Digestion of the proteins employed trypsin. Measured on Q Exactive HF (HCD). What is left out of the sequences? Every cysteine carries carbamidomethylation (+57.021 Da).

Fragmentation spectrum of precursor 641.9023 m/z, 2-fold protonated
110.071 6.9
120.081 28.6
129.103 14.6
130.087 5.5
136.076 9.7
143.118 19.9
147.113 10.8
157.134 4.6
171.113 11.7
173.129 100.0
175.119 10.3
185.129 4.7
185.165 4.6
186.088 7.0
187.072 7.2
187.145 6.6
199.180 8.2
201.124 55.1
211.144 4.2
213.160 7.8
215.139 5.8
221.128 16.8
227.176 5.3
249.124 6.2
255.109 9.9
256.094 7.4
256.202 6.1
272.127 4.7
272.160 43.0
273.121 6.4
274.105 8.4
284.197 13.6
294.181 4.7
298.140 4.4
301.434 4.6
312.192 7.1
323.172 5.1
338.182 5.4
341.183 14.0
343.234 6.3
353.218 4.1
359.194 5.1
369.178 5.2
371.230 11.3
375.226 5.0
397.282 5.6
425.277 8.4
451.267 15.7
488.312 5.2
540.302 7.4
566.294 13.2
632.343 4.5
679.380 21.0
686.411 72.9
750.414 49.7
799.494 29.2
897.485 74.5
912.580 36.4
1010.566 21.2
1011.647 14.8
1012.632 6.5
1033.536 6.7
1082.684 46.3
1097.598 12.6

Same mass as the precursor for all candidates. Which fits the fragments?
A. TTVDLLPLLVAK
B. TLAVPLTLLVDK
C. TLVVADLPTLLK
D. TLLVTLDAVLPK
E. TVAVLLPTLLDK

E, namely TVAVLLPTLLDK. Ion matches (b and y): 1 for A, 2 for B, 3 for C, 2 for D and 11 for E.

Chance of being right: 0.99
Annotation: y1-H2O (129.10), y1-NH3 (130.09), int VA-CO (143.12), y1 (147.11), int VA (171.11), a2 (173.13), int VL-CO (185.17), int TL-CO (187.15), int LL-CO (199.18), b2 (201.12), int LP (211.14), int VL (213.16), int TL (215.14), int LL (227.18), b3 (272.16), int AVL (284.20), int LPT-H2O (294.18), int LPT (312.19), a4 (343.23), b4-H2O (353.22), b4 (371.23), y3 (375.23), int AVLL (397.28), int LLPT (425.28), y4 (488.31), int PTLLD (540.30), y6 (686.41), y7 (799.49), y8 (912.58), y9 (1011.65), y10 (1082.68)